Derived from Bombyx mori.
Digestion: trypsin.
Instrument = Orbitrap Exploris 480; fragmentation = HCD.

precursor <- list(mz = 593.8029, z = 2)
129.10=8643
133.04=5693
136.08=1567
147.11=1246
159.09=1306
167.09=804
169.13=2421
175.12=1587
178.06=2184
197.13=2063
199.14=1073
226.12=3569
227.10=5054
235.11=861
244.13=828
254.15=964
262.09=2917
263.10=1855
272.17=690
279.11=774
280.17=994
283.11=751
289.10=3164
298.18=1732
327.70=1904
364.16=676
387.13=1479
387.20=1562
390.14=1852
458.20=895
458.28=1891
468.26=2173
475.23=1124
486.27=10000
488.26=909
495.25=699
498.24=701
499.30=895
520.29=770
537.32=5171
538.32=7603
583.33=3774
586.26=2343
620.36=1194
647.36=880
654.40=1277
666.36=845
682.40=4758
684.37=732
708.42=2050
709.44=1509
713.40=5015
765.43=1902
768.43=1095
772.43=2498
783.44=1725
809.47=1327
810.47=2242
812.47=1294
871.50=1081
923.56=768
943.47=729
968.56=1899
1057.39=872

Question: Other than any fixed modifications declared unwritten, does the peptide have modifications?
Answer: Yes. What should be reported: cyclisation to pyroglutamate on the N-terminus and carbamidomethylation on C8.

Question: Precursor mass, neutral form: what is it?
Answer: A neutral mass of 1185.591 Da follows from (m/z − 1.00728) × 2.

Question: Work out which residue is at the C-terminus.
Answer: Proline (P)

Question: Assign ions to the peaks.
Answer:
m/z 486.27: b4
m/z 133.04: imm C(cam)
m/z 227.10: y2-NH3
m/z 682.40: b6
m/z 583.33: b5
m/z 226.12: y2-H2O
m/z 586.26: y5-H2O
m/z 468.26: b4-H2O
m/z 765.43: b7-H2O
m/z 458.28: a4
m/z 390.14: int(TC[Carbamidomethyl]Q)
m/z 298.18: int(PVT)
m/z 783.44: b7
m/z 387.20: b3
m/z 387.13: y3-NH3
m/z 654.40: a6
m/z 280.17: int(PVT-H2O)
m/z 458.20: int(PVTC[Carbamidomethyl])
m/z 244.13: y2
m/z 943.47: b8

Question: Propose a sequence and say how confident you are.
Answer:
#1 [Gln->pyro-Glu]-QFKVPVTC[Carbamidomethyl]QP (prob. 99%)
Further peaks fit a co-eluting peptide: RTGAIVDVPVGEQILGR (3+, m/z 594.01): y1 175.12, b5 499.30, b7 713.40, y7 772.43, y8 871.50, y9 968.56